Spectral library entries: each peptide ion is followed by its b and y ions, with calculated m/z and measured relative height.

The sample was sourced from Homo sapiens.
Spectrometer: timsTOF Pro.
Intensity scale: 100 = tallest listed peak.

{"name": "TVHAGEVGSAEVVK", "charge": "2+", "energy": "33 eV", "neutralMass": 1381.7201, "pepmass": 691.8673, "peak_mz": [246.181,338.182,409.219,466.241,595.283,689.383,694.352,751.373,788.451,909.442,917.494,974.515,1038.485,1045.552,1137.553,1182.611,1236.622], "height": [62.1,68.9,59.8,24.1,35.6,63.2,100.0,39.1,50.6,10.3,42.5,40.2,60.9,56.3,59.8,81.6,52.9], "ion": ["y2","b3","b4","b5","b6","y7","b7","b8","y8","b10","y9","y10","b11","y11","b12","y12","b13"]}

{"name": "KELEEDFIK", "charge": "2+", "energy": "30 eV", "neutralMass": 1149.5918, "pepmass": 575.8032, "peak_mz": [258.145,260.197,407.265,522.292,629.314,651.335,744.341,780.377,891.409,893.461,1004.494,1022.504], "height": [95.4,15.4,55.4,100.0,13.8,100.0,81.5,16.9,13.8,83.1,58.4,87.7], "ion": ["b2","y2","y3","y4","b5","y5","b6","y6","b7","y7","b8","y8"]}

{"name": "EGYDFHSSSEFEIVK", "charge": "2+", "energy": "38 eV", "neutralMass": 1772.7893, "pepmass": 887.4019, "peak_mz": [359.265,465.162,488.308,612.230,749.289,764.419,836.321,851.451,938.483,1025.515,1139.428,1162.574,1309.642,1415.539,1528.623], "height": [87.8,62.2,25.7,43.2,33.8,32.4,28.4,62.2,100.0,60.8,27.0,27.0,58.1,48.7,48.7], "ion": ["y3","b4","y4","b5","b6","y6","b7","y7","y8","y9","b10","y10","y11","b12","b13"]}

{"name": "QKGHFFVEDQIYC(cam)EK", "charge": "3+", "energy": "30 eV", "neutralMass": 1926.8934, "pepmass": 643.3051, "peak_mz": [276.155,373.193,420.700,422.727,436.186,451.241,487.248,544.762,598.310,599.249,608.791,665.333,712.333,739.337,745.378,840.392,955.419,973.489,1084.462,1088.516,1183.530,1329.659,1330.598], "height": [6.7,100.0,30.7,26.0,24.0,8.7,22.0,33.3,38.0,37.3,86.0,14.7,54.7,17.3,22.7,32.0,30.7,20.7,34.0,6.0,28.7,18.7,12.7], "ion": ["y2","b6²⁺","y6²⁺","b7²⁺","y3","b4","b8²⁺","b9²⁺","b5","y4","b10²⁺","b11²⁺","y5","y11²⁺","b6","y6","y7","b8","y8","b9","y9","b11","y10"]}

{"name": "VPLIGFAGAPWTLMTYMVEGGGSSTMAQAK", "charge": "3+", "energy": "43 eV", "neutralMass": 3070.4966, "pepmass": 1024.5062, "peak_mz": [346.208,417.246,649.334,698.424,736.366,755.445,823.398,826.482,880.419,937.441,994.462,1123.505,1123.518,1210.662,1222.573,1353.614,1454.786], "height": [100.0,48.7,19.6,8.2,30.4,29.7,22.2,34.2,17.7,39.9,6.3,19.0,16.5,23.4,12.7,29.1,11.4], "ion": ["y3","y4","y6","b7","y7","b8","y8","b9","y9","y10","y11","y12","y21²⁺","b12","y13","y14","b14"]}

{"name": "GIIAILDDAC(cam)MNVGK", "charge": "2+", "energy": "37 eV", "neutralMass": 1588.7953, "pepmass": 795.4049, "peak_mz": [284.197,303.203,355.234,417.246,468.318,548.286,708.317,779.354,882.493,894.381,1009.408,1122.492,1235.576,1306.613], "height": [11.1,40.0,100.0,55.6,53.3,57.8,52.2,48.9,22.2,48.9,27.8,43.3,72.2,26.7], "ion": ["b3","y3","b4","y4","b5","y5","y6","y7","b9","y8","y9","y10","y11","y12"]}

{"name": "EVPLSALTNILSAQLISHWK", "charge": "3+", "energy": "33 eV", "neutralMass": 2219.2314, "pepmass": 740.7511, "peak_mz": [326.171,333.192,392.229,439.255,456.259,470.251,491.777,526.287,535.293,557.283,591.835,597.324,648.377,670.367,705.399,710.408,755.922,783.451,811.456,812.464,847.983,891.499,911.510,948.041,982.547,996.568,1038.583,1069.579,1182.663,1295.747,1409.790,1510.838], "height": [16.7,28.0,29.2,24.5,17.5,38.5,18.3,17.1,21.8,61.9,15.6,15.2,27.2,38.5,25.3,12.1,24.1,30.7,12.8,38.1,24.5,89.5,32.3,16.3,27.6,100.0,4.3,33.9,23.4,13.2,7.4,12.5], "ion": ["b3","y2","y6²⁺","b4","y7²⁺","y3","y8²⁺","b5","y9²⁺","y4","y10²⁺","b6","y11²⁺","y5","y12²⁺","b7","y13²⁺","y6","b8","y14²⁺","y15²⁺","y16²⁺","y7","y17²⁺","y8","y18²⁺","b10","y9","y10","y11","y12","y13"]}

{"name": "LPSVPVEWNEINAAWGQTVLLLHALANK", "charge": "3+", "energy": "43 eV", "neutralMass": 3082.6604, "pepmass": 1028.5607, "peak_mz": [397.245,445.277,516.314,653.373,1031.576,1088.597,1151.573,1181.637,1246.158,1264.657,1344.219,1376.745], "height": [52.9,100.0,12.9,64.3,12.9,45.7,32.9,48.6,70.0,12.9,31.4,50.0], "ion": ["b4","y4","y5","y6","y19²⁺","y20²⁺","b10","y21²⁺","y22²⁺","b11","y24²⁺","b25²⁺"]}

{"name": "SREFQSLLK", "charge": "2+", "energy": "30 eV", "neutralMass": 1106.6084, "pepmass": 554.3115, "peak_mz": [260.197,373.183,460.313,520.251,588.372,648.310,735.342,735.440,848.426,864.483,961.510], "height": [65.9,33.0,63.6,23.9,46.6,54.5,43.2,37.5,100.0,62.5,52.3], "ion": ["y2","b3","y4","b4","y5","b5","b6","y6","b7","y7","b8"]}